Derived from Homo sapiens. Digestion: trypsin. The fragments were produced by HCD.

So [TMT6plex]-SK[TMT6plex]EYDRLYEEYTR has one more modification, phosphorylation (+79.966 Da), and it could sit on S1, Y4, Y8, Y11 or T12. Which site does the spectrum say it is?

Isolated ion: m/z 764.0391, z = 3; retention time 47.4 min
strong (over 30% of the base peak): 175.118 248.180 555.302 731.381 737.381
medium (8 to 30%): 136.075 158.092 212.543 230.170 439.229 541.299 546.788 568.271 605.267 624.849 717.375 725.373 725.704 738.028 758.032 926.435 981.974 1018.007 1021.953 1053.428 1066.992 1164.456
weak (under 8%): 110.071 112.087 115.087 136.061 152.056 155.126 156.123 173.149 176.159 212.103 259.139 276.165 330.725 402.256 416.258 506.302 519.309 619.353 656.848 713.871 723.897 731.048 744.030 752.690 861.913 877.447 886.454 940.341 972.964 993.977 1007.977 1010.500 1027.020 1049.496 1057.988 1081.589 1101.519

The peptide is [TMT6plex]-SK[TMT6plex]EYDRLY[Phospho]EEYTR, with the modification on Y8. It is Y8, and not Y11, that fits y3 at 439.229 and y4 at 568.271. It is Y8, and not Y4, that fits b5^2+ at 541.299, y8^2+ at 605.267 and y7 at 1053.428. With the modification on Y8 there is a fit to y2 at 276.165, y3 at 439.229 and y4 at 568.271; with it on T12 there is not.

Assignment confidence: firm, 99%
Ions assigned: 731.381 precursor-H3PO4^3+, 175.118 y1, 758.032 precursor-H2O^3+, 230.170 cleaved tag, 605.267 y8^2+, 439.229 y3, 136.075 imm. Y, 568.271 y4, 541.299 b5^2+, 158.092 y1-NH3, 1053.428 y7, 112.087 imm. R-NH3, 276.165 y2, 1081.589 b5, 940.341 y6, 1049.496 b12-H2O^2+, 619.353 b6^2+, 259.139 y2-NH3, 1007.977 b11^2+, 402.256 b3^2+